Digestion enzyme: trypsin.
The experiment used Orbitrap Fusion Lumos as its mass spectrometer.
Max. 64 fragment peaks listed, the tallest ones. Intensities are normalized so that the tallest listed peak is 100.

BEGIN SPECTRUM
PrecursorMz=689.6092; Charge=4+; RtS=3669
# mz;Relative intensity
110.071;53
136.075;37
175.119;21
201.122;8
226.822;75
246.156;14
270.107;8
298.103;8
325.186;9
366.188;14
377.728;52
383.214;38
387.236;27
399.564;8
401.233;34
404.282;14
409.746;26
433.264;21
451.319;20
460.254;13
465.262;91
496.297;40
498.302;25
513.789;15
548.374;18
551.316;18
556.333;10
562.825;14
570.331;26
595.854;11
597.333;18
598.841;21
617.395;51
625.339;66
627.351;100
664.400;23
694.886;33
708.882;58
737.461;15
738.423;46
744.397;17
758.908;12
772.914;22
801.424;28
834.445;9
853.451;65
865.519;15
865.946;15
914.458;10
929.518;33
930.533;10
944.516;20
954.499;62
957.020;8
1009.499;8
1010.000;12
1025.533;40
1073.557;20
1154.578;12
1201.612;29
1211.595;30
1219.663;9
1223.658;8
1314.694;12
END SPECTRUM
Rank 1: [TMTpro]-VM[Oxidation]IHQPLGGYQGQ[Deamidated]ATDIEIHAR
Reliability: 99%
Chemical formula: C114[13C]7H192N32[15N]2O37S
Bonds covered: 21 of 21
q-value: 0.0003
Observed mass: 2754.408 Da
Residues the ladder does not order: none
Interpreted peaks: b9^2+ (627.351), b5^2+ (465.262), y5 (625.339), y7 (853.451), y8 (954.499), b10^2+ (708.882), H immonium (110.071), y6 (738.423), y9 (1025.533), y4 (496.297), y3 (383.214), Y immonium (136.075), b4^2+ (401.233), b5 (929.518), y11 (1211.595), b12^2+ (801.424), b7^2+ (570.331), b3 (664.400), b11^2+ (772.914), y1 (175.119), b8^2+ (598.841), b2 (551.316), b13^2+ (865.946), b5-CH4SO (865.519), b6^2+ (513.789), b4-CH4SO (737.461), y3-NH3 (366.188), b1 (404.282), y2 (246.156), y10 (1154.578), b16^2+ 13C (1010.000), int. PLGG (325.186), b16^2+ (1009.499)